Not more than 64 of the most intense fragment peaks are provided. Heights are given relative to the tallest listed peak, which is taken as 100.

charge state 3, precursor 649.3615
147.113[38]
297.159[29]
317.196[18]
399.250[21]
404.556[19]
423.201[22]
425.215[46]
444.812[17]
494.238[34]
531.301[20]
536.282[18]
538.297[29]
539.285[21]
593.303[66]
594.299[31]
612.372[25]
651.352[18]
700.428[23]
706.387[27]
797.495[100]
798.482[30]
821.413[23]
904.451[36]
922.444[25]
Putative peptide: AVGHEVIDTLNPAQQIIK
Estimated confidence: highly likely, 90%
Not ruled out: -
Modifications: none; Elemental formula: C86H144N24O27; Theoretical neutral mass: 1945.0633 Da; Mass error: -0.3 ppm; Explained intensity: 71%; Cleavages seen: 7 of 17; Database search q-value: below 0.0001
Fragment ions:
* 147.113 = y1+
* 700.428 = y6+
* 797.495 = y7+
* 399.250 = y7++
* 494.238 = b5+
* 593.303 = b6+
* 297.159 = b6++
* 706.387 = b7+
* 821.413 = b8+
* 612.372 = y5-NH3+
* 904.451 = b9-H2O+
* 423.201 = VGHE internal
* 425.215 = PAQQ internal
* 538.297 = PAQQI internal

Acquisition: Sample organism: Streptococcus pneumoniae TIGR4. The sample: strain: TIGR4; material: purified 70S ribosome; genotype: wild type; extract: in-gel trypsin digest, three gel slices. Enzymatic digestion was performed using trypsin. Instrument = Q Exactive HF.